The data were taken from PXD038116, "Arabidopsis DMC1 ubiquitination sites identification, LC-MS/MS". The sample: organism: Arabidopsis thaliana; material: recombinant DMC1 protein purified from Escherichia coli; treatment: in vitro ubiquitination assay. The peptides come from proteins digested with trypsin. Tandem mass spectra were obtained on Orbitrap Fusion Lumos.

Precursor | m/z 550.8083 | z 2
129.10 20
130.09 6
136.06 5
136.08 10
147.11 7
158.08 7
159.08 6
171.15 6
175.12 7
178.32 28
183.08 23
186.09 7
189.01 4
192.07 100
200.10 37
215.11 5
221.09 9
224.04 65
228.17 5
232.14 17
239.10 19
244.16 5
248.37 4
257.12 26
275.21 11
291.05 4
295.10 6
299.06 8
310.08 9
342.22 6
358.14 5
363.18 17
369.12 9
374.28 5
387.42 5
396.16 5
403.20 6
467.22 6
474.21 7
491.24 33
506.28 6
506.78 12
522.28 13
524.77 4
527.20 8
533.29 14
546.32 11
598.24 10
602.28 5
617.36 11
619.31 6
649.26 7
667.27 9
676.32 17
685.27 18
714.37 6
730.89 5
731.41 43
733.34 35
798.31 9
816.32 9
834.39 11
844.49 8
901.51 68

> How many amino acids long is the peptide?
11 residues in total.

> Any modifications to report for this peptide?
Nope.

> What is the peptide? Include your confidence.
1. AQGINAGDVKK (very strong, 99%)

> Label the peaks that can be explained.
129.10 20 y1-H2O
130.09 6 y1-NH3
136.06 5 ?
136.08 10 ?
147.11 7 y1
158.08 7 ?
159.08 6 ?
171.15 6 ?
175.12 7 ?
178.32 28 ?
183.08 23 b2-NH3
186.09 7 ?
189.01 4 ?
192.07 100 ?
200.10 37 b2
215.11 5 ?
221.09 9 ?
224.04 65 ?
228.17 5 ?
232.14 17 ?
239.10 19 ?
244.16 5 ?
248.37 4 ?
257.12 26 b3
275.21 11 y2
291.05 4 ?
295.10 6 ?
299.06 8 ?
310.08 9 ?
342.22 6 ?
358.14 5 int NAGD
363.18 17 ?
369.12 9 ?
374.28 5 y3
387.42 5 ?
396.16 5 ?
403.20 6 ?
467.22 6 ?
474.21 7 ?
491.24 33 ?
506.28 6 y10-H2O²⁺
506.78 12 y10-NH3²⁺
522.28 13 ?
524.77 4 ?
527.20 8 ?
533.29 14 ?
546.32 11 y5
598.24 10 ?
602.28 5 ?
617.36 11 y6
619.31 6 ?
649.26 7 ?
667.27 9 ?
676.32 17 ?
685.27 18 ?
714.37 6 y7-NH3
730.89 5 ?
731.41 43 y7
733.34 35 ?
798.31 9 ?
816.32 9 ?
834.39 11 ?
844.49 8 y8
901.51 68 y9

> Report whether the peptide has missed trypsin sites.
1, namely after K10.